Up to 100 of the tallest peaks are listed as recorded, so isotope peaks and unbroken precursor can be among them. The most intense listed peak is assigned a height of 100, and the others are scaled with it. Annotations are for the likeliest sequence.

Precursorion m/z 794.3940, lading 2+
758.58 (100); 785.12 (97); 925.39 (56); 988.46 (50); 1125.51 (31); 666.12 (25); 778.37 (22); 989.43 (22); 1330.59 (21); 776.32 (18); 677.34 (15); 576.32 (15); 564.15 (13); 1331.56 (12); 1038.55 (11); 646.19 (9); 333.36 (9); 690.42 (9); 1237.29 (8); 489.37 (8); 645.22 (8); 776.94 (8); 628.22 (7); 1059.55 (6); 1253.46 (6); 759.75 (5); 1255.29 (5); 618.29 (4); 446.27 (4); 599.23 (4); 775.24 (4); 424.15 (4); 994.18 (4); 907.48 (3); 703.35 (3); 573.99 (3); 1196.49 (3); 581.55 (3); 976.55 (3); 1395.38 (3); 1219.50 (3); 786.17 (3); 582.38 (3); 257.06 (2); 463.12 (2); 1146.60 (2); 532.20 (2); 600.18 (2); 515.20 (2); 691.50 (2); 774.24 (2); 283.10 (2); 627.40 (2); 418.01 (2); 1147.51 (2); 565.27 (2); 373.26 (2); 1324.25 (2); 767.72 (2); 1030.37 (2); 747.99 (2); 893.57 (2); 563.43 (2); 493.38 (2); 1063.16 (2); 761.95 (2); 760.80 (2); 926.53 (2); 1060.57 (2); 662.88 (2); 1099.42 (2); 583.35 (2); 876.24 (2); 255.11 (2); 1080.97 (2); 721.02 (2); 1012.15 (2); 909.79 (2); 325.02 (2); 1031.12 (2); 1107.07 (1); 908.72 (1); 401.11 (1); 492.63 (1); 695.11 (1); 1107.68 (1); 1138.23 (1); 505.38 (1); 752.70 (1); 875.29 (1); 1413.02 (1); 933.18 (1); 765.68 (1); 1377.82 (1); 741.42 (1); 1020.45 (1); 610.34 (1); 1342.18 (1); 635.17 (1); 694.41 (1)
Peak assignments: 333.36 [y3+ +SAR], 489.37 [y5+ +GV], 576.32 [y6+ +S], 677.34 [y7+ +T], 778.37 [y8+ +T], 925.39 [y9+ +F], 1038.55 [y10+ +I], 1125.51 [y11+ +S], 1196.49 [y12+ +A], 627.40 [y13++ +G], 463.12 [b5+], 907.48 [y9-H2O+], 446.27 [b5-NH3+], 532.20 [b6-H2O+], 645.22 [b7-H2O+], 646.19 [b7-NH3+], 785.12 [prec-H2O++], 926.53 [y9+ 13C]
Candidate: YGNGASIFTTSGVSAR (confidence 0.99)
Theoretical neutral mass: 1586.7689 Da
Mass error: +2.9 ppm
Bond coverage: 10 of 15
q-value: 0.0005

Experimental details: Organism(s): Oryza sativa. Conditions of this sample: material: undifferentiated cultured cells; extract: tryptic digest; fraction: IEF fraction 5. Proteins were digested with trypsin. These spectra were measured on LTQ Orbitrap. MS2 resolution: low (0.5 m/z tolerance).